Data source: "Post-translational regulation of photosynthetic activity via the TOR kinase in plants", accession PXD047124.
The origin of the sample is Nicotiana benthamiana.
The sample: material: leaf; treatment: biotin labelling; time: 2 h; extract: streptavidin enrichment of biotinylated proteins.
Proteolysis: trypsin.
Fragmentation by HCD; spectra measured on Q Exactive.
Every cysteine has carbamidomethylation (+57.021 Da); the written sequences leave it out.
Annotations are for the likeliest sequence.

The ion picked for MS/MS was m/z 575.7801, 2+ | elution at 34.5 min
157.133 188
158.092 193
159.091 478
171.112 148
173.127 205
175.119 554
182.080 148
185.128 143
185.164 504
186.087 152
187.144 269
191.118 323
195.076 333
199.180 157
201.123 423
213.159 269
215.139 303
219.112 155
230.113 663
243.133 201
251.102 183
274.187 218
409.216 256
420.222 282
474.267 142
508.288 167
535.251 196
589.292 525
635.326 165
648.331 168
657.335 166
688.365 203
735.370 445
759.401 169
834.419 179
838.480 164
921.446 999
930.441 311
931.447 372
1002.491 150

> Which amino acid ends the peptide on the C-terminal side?
Lysine, symbol K.

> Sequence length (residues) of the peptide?
A total of 9 residues.

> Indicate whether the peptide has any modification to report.
No, none.

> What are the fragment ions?
Imm-W 159.091; b2 230.113; y3 420.222; y4 535.251; y5 648.331; y6 735.370; y7 921.446

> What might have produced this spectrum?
{"TQWSLDSWK": 0.99}